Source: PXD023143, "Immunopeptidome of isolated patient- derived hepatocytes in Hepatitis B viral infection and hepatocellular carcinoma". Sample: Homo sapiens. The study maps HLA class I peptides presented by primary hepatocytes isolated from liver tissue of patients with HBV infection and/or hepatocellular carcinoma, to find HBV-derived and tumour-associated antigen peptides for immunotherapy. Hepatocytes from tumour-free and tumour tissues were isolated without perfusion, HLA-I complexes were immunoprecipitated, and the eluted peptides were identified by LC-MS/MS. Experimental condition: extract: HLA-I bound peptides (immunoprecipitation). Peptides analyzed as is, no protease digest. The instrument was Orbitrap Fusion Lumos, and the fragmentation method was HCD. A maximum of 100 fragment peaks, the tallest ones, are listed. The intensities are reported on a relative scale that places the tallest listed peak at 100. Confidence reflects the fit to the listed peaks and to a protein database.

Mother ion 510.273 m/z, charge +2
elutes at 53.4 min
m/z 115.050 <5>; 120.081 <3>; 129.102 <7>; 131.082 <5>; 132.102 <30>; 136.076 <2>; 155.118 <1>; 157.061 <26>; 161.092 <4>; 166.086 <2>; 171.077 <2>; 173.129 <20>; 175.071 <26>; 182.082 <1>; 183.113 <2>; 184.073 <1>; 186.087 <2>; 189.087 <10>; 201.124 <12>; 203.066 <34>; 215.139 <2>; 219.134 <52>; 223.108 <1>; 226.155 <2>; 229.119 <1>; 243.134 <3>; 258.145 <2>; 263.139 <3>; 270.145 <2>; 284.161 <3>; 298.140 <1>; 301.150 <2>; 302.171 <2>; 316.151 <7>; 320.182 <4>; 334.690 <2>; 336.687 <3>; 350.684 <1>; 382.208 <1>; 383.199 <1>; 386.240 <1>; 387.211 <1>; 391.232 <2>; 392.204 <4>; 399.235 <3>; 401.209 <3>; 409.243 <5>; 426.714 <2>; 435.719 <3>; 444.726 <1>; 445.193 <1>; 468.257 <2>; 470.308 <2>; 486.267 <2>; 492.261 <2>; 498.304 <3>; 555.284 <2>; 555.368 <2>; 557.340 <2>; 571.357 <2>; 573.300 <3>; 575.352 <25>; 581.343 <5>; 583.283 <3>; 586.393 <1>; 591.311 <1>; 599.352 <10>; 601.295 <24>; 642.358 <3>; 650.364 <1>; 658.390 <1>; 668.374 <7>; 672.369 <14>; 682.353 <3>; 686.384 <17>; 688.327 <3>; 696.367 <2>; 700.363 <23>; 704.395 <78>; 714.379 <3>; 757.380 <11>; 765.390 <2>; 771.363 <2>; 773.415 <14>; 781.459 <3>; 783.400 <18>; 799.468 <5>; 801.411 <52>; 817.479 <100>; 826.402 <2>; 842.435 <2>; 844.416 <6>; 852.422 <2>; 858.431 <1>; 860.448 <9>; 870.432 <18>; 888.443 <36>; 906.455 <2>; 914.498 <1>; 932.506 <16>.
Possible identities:
1) SDLERVTSL | very high
Modifications: none
Calculated mass: 1018.5295 Da
Bonds covered: 8 of 8
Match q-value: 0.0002
Taxon: Homo sapiens
Measured neutral mass: 1018.531 Da
Peak annotations:
y1 132.102
int. TS-CO 161.092
int. TS-H2O 171.077
a2 175.071
int. TS 189.087
y2-H2O 201.124
b2 203.066
int. LE-CO 215.139
y2 219.134
int. DL 229.119
int. LE 243.134
b3-H2O 298.140
b5++ 301.150
y3-H2O 302.171
b3 316.151
y3 320.182
b6++ 350.684
b7-H2O++ 392.204
int. LER 399.235
b7++ 401.209
y7++ 409.243
b8-H2O++ 435.719
b8++ 444.726
b4 445.193
int. ERVT 486.267
int. LERV 498.304
y5-H2O 557.340
a5 573.300
y5 575.352
b5-H2O 583.283
b5 601.295
a6 672.369
b6-H2O 682.353
y6-H2O 686.384
b6 700.363
y6 704.395
a7 773.415
b7-H2O 783.400
y7-H2O 799.468
b7 801.411
y7 817.479
a8 860.448
b8-H2O 870.432
b8 888.443
y8-H2O 914.498
y8 932.506